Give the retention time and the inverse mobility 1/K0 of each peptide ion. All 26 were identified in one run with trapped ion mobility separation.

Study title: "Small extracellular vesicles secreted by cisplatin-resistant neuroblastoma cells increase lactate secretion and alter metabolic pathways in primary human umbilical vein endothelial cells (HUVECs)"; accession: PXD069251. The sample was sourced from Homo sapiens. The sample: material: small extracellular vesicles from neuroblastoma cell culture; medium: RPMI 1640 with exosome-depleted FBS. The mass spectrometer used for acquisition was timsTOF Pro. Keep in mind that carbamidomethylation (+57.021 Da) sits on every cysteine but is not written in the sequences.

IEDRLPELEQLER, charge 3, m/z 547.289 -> 1/K0 0.792, RT 33.3 min
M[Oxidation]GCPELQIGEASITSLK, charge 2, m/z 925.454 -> 1/K0 1.129, RT 38.8 min
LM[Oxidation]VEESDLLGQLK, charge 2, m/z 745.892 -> 1/K0 1.028, RT 39.5 min
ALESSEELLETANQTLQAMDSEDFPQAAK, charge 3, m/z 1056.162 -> 1/K0 1.223, RT 56.5 min
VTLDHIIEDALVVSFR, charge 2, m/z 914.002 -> 1/K0 1.131, RT 57.1 min
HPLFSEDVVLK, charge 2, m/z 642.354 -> 1/K0 0.967, RT 30.3 min
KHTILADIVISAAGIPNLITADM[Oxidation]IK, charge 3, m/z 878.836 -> 1/K0 1.009, RT 55.7 min
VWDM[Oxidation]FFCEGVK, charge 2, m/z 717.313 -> 1/K0 0.991, RT 40.1 min
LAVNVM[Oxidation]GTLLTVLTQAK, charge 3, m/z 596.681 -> 1/K0 0.876, RT 54.2 min
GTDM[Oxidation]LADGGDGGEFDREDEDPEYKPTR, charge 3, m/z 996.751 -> 1/K0 1.008, RT 22.2 min
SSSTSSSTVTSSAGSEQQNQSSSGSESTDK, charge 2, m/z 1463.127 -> 1/K0 1.255, RT 10.5 min
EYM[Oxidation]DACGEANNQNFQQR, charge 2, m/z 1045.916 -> 1/K0 1.137, RT 15.5 min
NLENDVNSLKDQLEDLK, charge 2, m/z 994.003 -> 1/K0 1.187, RT 43.7 min
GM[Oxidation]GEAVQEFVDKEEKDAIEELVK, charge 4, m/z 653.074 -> 1/K0 0.947, RT 46.9 min
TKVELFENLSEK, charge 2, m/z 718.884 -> 1/K0 1.000, RT 28.0 min
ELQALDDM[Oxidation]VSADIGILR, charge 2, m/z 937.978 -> 1/K0 1.131, RT 46.5 min
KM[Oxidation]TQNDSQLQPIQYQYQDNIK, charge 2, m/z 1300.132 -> 1/K0 1.255, RT 26.0 min
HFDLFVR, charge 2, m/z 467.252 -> 1/K0 0.838, RT 28.7 min
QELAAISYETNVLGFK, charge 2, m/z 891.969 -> 1/K0 1.121, RT 45.8 min
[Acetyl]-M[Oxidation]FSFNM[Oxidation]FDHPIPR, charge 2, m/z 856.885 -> 1/K0 1.115, RT 42.3 min
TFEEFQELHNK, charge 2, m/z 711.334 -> 1/K0 1.006, RT 22.7 min
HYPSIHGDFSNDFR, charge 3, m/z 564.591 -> 1/K0 0.823, RT 23.8 min
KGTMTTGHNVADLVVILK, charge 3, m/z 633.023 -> 1/K0 0.903, RT 34.0 min
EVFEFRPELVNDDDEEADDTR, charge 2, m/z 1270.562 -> 1/K0 1.261, RT 37.0 min
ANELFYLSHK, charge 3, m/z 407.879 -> 1/K0 0.725, RT 25.0 min
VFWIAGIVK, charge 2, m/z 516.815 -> 1/K0 0.861, RT 46.0 min